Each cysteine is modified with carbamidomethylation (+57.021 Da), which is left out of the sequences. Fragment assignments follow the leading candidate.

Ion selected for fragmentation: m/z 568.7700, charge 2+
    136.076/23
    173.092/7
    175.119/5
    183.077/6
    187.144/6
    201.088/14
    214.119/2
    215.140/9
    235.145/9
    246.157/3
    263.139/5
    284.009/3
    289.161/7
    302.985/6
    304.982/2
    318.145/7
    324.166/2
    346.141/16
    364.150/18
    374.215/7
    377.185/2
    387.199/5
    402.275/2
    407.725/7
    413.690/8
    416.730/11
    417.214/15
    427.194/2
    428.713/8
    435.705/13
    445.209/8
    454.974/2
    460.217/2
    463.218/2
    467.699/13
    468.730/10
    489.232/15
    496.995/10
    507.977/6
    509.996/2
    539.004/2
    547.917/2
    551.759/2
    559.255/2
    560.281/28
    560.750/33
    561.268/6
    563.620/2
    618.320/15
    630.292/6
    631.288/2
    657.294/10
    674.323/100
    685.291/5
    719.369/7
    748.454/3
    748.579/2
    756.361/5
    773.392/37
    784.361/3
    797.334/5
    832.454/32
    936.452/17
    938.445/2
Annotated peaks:
175.119,y1 +R
246.157,y2 +A
374.215,y3 +Q
560.281,y5 +AN(deam)
674.323,y6 +N
773.392,y7 +V
387.199,y7^2
936.452,y8 +Y
468.730,y8^2
201.088,b2 +EA
364.150,b3 +Y
463.218,b4 +V
657.294,y6-17
756.361,y7-17
460.217,y8-17^2
183.077,b2-18
346.141,b3-18
445.209,b4-18
559.255,b5-18
630.292,b6-18
173.092,a2
214.119,internal VN
235.145,internal YV-28
263.139,internal YV
377.185,internal YVN
136.076,immonium Y
Match: EAYVNAN(deam)QAR
Probability: 0.95
Modified residues: deamidation on N7
Elemental formula: C47H73N15O18
Calculated mass: 1135.5258 Da
Explained intensity: 56%
Backbone bonds with an ion: 7 of 9
Source protein: Mini-chromosome maintenance complex-binding protein (MCMBP, Q9BTE3)
Observed mass: 1135.525 Da
Residues the ladder does not order: E1-A2, A6-N7

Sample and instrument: Sample from Homo sapiens. Protease: trypsin. Fragmentation type: HCD.